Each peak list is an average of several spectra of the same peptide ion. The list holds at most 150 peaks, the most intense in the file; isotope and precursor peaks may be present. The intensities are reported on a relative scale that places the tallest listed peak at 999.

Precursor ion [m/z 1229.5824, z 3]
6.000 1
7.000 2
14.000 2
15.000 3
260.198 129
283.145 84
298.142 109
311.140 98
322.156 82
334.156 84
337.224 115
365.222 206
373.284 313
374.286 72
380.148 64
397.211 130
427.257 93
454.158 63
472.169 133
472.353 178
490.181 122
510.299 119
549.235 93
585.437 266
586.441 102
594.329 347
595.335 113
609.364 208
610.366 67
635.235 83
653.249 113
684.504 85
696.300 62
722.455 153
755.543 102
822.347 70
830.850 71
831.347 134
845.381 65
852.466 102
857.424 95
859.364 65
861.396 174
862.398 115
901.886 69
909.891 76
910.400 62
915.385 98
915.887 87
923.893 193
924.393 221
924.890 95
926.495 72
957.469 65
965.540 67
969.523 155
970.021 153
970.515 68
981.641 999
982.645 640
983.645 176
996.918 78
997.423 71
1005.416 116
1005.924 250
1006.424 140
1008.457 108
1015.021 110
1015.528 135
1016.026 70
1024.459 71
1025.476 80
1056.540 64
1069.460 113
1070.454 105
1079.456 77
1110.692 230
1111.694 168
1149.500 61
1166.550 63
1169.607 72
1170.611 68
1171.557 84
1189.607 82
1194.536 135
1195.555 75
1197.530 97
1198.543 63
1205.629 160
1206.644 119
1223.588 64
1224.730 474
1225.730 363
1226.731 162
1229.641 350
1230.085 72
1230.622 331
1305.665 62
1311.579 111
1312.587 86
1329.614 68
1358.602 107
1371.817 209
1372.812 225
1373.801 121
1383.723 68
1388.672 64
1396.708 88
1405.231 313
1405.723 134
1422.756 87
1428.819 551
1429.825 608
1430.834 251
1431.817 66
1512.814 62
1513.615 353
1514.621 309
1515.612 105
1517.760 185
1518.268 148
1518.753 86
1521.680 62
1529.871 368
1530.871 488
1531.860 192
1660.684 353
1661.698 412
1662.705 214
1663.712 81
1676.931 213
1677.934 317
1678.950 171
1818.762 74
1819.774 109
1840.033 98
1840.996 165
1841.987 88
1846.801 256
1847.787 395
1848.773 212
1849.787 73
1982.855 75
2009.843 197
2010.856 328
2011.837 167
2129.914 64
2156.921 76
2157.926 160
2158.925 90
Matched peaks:
- y9+, 981.64
- y9+ isotope, 982.65
- y13+, 1429.83
- y14+, 1530.87
- b14+ isotope, 1661.70
- b15+ isotope, 1847.79
- b13+, 1513.62
- b14+, 1660.68
- b16+ isotope, 2010.86
- y15+, 1677.93
- y3+, 373.28
- b13+ isotope, 1514.62
- y5+, 585.44
- b15+, 1846.80
- y13+ isotope, 1430.83
- b16++ isotope, 1005.92
- y10+, 1110.69
- y12+, 1372.81
- b15++ isotope, 924.39
- b14+ 2nd isotope, 1662.71
- b15+ 2nd isotope, 1848.77
- PEAVLV internal, 609.36
- b16+, 2009.84
- b15++, 923.89
- y14+ isotope, 1531.86
- y25++, 1517.76
- y4+, 472.35
- y9+ 2nd isotope, 983.65
- y15+ isotope, 1678.95
- y10+ isotope, 1111.69
- b16+ 2nd isotope, 2011.84
- y16+, 1841.00
- b17+ isotope, 2157.93
- y25++ isotope, 1518.27
- b16++ 2nd isotope, 1006.42
- b14++ isotope, 831.35
- b5-H2O+, 472.17
- PEAV internal, 397.21
- y2+, 260.20
- b5+, 490.18
- y12+ isotope, 1373.80
- PEAVL internal, 510.30
- b16++, 1005.42
- b9+, 1069.46
- b6+, 653.25
- b11+, 1311.58
- PEA internal, 298.14
- a15+ isotope, 1819.77
- b13+ 2nd isotope, 1515.61
- b9+ isotope, 1070.45
- y5+ isotope, 586.44
- y7+, 755.54
- YF internal, 311.14
- b15-NH3++, 915.39
- b10+, 1197.53
- b15++ 2nd isotope, 924.89
- b17+ 2nd isotope, 2158.93
- y16+ isotope, 1841.99
- b15-NH3++ isotope, 915.89
- y25++ 2nd isotope, 1518.75
- b11+ isotope, 1312.59
- y6+, 684.50
- FW internal, 334.16
- YF-CO internal, 283.15
- b6-H2O+, 635.24
- b14+ 3rd isotope, 1663.71
- b16-NH3++, 996.92
- b17+, 2156.92
- a15+, 1818.76
- b15+ 3rd isotope, 1849.79
- y3+ isotope, 374.29
- b16-NH3++ isotope, 997.42
- b14++, 830.85
- b14-NH3++, 822.35
- PEAVLV internal isotope, 610.37
- y13+ 2nd isotope, 1431.82
- SEY internal, 380.15
- precursor-H2O+++, 1223.59
- b10+ isotope, 1198.54
- y14-H2O+, 1512.81
- b19-NH3++, 1149.50
Shortlist:
1. SADSEYPYRQNSDFWYFTGFN(deam)EPEAVLVLIK - more likely than not, 80%
2. SADSEYPYRQN(deam)SDFWYFTGFNEPEAVLVLIK - less likely, 15%
Localization is not certain.

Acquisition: Sample source (organism): Escherichia coli. Ion dissociation was performed by HCD.